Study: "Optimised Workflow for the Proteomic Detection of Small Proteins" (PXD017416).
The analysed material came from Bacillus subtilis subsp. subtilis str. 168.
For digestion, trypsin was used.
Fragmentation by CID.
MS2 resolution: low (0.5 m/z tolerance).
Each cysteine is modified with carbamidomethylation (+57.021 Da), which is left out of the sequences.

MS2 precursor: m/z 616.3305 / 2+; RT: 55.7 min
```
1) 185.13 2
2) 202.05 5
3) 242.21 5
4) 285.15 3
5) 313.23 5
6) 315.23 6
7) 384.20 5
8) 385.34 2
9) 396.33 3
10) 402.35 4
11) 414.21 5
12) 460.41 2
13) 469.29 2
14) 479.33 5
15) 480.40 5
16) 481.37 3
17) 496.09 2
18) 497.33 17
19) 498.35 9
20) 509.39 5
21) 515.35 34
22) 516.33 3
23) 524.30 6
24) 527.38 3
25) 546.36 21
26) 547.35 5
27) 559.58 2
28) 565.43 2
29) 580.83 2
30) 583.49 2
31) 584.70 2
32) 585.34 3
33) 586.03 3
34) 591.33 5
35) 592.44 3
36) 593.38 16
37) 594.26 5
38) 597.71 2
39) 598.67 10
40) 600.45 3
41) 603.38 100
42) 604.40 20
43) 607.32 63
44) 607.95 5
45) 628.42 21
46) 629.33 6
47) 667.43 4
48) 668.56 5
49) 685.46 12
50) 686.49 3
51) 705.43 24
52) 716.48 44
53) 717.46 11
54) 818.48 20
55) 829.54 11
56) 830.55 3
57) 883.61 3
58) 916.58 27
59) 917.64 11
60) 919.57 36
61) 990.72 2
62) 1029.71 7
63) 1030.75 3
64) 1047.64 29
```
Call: ALGATINDDTIK (near certain)
PTMs: none | Formula: C52H90N14O20 | Calculated mass: 1230.6456 Da | Protein: Leucine dehydrogenase (yqiT, P54531) | Location: 238-249 | Observed mass: 1230.646 Da
Annotated peaks: 185.13 = b2, 242.21 = b3, 313.23 = b4, 396.33 = b5-H2O, 460.41 = y8^2, 509.39 = b6-H2O, 515.35 = y10-H2O^2, 524.30 = y10^2, 527.38 = b6, 591.33 = y5, 607.32 = prec-H2O^2, 705.43 = y6, 818.48 = y7, 919.57 = y8, 990.72 = y9, 1047.64 = y10